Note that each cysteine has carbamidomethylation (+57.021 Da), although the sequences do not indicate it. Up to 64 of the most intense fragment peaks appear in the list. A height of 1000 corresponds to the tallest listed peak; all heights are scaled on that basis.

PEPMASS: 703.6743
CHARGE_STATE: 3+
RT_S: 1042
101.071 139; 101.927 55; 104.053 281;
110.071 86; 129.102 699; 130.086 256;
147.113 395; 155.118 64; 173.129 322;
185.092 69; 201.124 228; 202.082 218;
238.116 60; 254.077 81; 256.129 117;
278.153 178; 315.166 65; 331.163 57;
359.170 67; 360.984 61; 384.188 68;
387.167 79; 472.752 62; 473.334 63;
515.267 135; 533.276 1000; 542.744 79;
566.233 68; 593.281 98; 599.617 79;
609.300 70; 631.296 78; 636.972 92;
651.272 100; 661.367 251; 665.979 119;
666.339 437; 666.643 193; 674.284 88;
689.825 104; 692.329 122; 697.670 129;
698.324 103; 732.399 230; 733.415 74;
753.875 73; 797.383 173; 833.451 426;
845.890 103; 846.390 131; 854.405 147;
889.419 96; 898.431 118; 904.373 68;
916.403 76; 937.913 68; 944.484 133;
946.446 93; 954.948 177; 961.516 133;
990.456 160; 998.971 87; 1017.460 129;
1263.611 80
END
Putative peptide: LSNSNSKDGNMQTAKPSAMK, 0.99
PTMs: none | Chemical formula: C84H145N27O32S2 | Theoretical neutral mass: 2107.9990 Da | Share of listed intensity explained: 72% | Cleavages seen: 16 of 19 | Residues whose order the peaks leave open: G9-N10, P16-A18
Fragment annotation:
147.113  y1
278.153  y2
533.276  y5
661.367  y6
732.399  y7
833.451  y8
961.516  y9
1263.611  y12
689.825  y13^2+
753.875  y14^2+
797.383  y15^2+
854.405  y16^2+
954.948  y18^2+
665.979  y19^3+
201.124  b2
315.166  b3
846.390  b8
1017.460  b10
129.102  y1-18
130.086  y1-17
515.267  y5-18
944.484  y9-17
472.752  y9-17^2+
845.890  y16-17^2+
889.419  y17-17^2+
946.446  y18-17^2+
384.188  b4-18
566.233  b11-17^2+
173.129  a2
697.670  precursor-18^3+
185.092  int. PS
202.082  int. SN
256.129  int. PSA
331.163  int. SKD
387.167  int. PSAM
101.071  immonium Q
104.053  immonium M

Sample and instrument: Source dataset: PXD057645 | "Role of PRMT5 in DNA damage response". The sample was obtained from Homo sapiens. Sample conditions: treatment: untreated. Proteolysis: trypsin. These are HCD spectra acquired on Orbitrap Exploris 240.